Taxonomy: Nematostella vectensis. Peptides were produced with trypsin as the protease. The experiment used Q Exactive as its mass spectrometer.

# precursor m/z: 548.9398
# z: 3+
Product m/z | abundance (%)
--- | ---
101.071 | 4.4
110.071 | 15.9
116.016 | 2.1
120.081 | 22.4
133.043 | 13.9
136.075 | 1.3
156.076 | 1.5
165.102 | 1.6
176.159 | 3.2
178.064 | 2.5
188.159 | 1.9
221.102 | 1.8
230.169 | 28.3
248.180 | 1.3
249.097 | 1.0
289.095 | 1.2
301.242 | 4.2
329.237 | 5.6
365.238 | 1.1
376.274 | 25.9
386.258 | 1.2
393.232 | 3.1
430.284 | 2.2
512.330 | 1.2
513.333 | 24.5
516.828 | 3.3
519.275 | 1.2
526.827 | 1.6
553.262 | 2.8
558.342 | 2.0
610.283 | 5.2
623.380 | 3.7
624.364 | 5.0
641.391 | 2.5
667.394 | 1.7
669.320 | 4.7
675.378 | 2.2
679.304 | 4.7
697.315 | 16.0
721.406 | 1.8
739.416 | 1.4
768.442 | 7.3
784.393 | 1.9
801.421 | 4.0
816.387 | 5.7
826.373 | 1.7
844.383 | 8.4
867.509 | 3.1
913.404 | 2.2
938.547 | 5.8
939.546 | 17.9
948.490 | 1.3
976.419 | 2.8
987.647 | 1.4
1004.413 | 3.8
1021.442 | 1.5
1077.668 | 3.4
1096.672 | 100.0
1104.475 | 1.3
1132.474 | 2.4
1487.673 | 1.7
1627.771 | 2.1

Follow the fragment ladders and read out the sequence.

The precursor is at m/z 548.9398, its charge is 3+, and its neutral mass is 1643.798 Da.

y ladder as read from the C-terminus, with water plus a proton (19.018) as the base:
y1 376.274: +357.256 = K(+229.16)
y2 513.333: +137.059 = H
y3 641.391: +128.058 = Q
y4 801.421: +160.030 = C(+57.02)
y5 948.490: +147.069 = F
Going from the last y ion to the whole peptide (MH+): 696.31 = a gap (residues unknown)

From a start of one proton (1.007), the b ions read from the N-terminal end:
b1 393.232: +392.225 = Y with the terminal +229.16
b2 553.262: +160.030 = C(+57.02)
b3 610.283: +57.021 = G
b4 697.315: +87.032 = S
b5 844.383: +147.068 = F
b6 1004.413: +160.030 = C(+57.02)
b7 1132.474: +128.061 = Q
Step from the final b ion to the whole peptide (MH+ - H2O): 494.32 = a mass that would fit H + K(+229.16)

The matched peptide is (tmt)-YC(cam)GSFC(cam)QHK(tmt), calculated mass 1643.795 Da.

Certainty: firm, 99%
Explained peaks: 101.07 imm Q, 110.07 imm H, 120.08 imm F, 133.04 imm C(cam), 136.08 imm Y, 230.17 intact tag, 365.24 a1, 376.27 y1, 393.23 b1, 513.33 y2, 553.26 b2, 610.28 b3, 623.38 y3-H2O, 624.36 y3-NH3, 641.39 y3, 669.32 a4, 679.30 b4-H2O, 697.32 b4, 784.39 y4-NH3, 801.42 y4, 816.39 a5, 826.37 b5-H2O, 844.38 b5, 948.49 y5, 976.42 a6, 1004.41 b6, 1104.48 a7, 1132.47 b7